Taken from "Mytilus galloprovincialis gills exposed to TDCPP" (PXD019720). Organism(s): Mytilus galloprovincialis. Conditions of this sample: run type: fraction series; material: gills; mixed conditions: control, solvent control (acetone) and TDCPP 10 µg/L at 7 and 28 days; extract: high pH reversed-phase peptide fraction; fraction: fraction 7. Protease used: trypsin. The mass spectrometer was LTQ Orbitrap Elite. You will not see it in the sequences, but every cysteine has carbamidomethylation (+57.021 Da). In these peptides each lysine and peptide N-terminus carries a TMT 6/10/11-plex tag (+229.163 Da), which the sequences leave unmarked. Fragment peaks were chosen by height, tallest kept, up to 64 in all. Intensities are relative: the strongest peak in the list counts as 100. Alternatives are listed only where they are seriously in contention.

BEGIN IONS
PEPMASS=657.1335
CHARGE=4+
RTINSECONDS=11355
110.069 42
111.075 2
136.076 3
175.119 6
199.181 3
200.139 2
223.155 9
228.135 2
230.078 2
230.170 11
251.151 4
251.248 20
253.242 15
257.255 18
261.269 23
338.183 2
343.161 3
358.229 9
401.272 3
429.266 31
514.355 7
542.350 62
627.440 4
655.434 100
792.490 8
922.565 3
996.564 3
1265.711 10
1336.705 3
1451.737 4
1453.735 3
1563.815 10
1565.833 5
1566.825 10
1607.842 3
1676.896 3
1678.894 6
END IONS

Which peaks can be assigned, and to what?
[(175.119, "y1 +R"), (338.183, "y2 +Y"), (922.565, "y5 +KLN"), (1265.711, "y8 +DLD"), (358.229, "b1 +Q"), (429.266, "b2 +A"), (542.350, "b3 +I"), (655.434, "b4 +L"), (792.490, "b5 +H"), (401.272, "a2"), (514.355, "a3"), (627.440, "a4"), (200.139, "internal-NL-CO"), (223.155, "internal-LH-CO"), (228.135, "internal-NL"), (230.078, "internal-DN"), (251.151, "internal-LH"), (343.161, "internal-LDN"), (136.076, "immonium Y"), (230.170, "cleaved tag")]

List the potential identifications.
1) QAILHILDNLDLDKLNYR | 99%

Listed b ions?
b1, b2, b3, b4 and b5.